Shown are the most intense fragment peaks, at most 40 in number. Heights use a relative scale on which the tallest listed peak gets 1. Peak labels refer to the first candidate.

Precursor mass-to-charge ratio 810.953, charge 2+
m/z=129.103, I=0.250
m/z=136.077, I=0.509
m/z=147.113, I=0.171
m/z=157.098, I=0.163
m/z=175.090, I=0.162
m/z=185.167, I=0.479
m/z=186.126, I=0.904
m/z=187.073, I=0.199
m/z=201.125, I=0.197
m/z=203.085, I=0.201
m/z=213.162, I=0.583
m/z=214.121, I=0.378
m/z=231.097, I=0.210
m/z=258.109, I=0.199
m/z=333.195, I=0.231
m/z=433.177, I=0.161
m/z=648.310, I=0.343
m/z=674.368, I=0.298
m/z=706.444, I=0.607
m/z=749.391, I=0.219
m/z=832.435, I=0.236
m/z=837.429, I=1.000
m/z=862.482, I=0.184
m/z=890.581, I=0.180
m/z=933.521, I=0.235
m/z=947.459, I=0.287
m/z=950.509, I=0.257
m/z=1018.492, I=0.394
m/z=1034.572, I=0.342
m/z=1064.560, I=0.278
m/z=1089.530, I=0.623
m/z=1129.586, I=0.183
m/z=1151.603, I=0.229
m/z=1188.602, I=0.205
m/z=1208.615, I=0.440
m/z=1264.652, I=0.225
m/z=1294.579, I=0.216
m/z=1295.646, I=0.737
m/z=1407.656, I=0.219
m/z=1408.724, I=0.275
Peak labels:
674.368: y6
837.429: y7 +Y
950.509: y8 +I
1064.560: y9 +N
1151.603: y10 +S
1208.615: y11 +G
1295.646: y12 +S
1408.724: y13 +L
213.162: b2 +VL
185.167: a2
201.125: int LS
136.077: immonium Y
Hits:
1. VLLSGSNIYNSLNAR (confidence 90%)
Calculated mass: 1619.8631 Da
Intensity explained: 40%
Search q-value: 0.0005
Observed mass: 1619.891 Da
Order not fixed by the main ion series: V1-L2, N10-R15
Probable second peptide in the scan: VGEATETALTC(+57.02)LVEK (2+), giving y1 147.113, b2 157.098, y6 749.391, y7 862.482, y8 933.521, y9 1034.572, y11 1264.652

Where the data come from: Digestion protease: trypsin. MS/MS on Orbitrap Fusion Lumos, fragmentation by HCD.